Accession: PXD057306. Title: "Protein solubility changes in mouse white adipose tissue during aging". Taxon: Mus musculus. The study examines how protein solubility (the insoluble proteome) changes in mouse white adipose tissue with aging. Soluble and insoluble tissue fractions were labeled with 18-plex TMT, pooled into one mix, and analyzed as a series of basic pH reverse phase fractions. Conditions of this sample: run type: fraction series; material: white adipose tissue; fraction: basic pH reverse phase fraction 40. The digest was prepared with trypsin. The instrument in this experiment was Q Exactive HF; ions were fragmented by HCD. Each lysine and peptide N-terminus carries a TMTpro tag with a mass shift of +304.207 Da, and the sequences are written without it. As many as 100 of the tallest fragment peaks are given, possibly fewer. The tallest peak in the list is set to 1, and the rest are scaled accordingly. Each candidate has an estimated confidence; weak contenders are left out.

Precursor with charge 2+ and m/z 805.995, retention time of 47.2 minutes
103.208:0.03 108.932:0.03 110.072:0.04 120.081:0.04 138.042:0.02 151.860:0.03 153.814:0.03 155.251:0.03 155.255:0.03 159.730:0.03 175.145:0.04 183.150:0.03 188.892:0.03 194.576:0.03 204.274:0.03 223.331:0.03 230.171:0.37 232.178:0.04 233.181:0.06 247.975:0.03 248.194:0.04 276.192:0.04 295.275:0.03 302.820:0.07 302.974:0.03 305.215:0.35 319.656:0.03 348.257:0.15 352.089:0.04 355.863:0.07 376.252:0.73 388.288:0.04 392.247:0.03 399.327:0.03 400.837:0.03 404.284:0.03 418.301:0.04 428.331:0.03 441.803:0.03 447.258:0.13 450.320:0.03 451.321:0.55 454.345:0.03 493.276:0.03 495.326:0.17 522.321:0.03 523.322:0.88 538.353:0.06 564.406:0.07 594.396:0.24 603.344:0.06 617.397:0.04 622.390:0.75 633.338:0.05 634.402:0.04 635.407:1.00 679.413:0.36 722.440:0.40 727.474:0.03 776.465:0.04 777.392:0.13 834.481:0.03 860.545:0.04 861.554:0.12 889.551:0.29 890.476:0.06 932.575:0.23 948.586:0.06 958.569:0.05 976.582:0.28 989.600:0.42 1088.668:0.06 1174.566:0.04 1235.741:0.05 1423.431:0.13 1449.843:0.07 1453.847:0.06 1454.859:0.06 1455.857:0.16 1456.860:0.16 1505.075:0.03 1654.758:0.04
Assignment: AFVGPLSPSK (prob. 0.99)
Modifications: only the fixed ones; Explained intensity: 71%; Backbone bonds with an ion: 9 of 9; Source protein: Ankyrin repeat and LEM domain-containing protein 2 (Ankle2, Q6P1H6); Protein positions: 529-538; Protein's organism: Mus musculus; Neutral mass: 1609.975 Da; Residues the ladder does not order: none
Fragment ions:
- imm F, 120.081
- cleaved tag, 305.215
- a1, 348.257
- b1, 376.252
- y1, 451.321
- a2, 495.326
- b2, 523.322
- y2, 538.353
- a3, 594.396
- y3-H2O, 617.397
- b3, 622.390
- y3, 635.407
- b4, 679.413
- y4, 722.440
- b5, 776.465
- a6, 861.554
- b6, 889.551
- y6, 932.575
- a7, 948.586
- b7-H2O, 958.569
- b7, 976.582
- y7, 989.600
- y8, 1088.668
- y9, 1235.741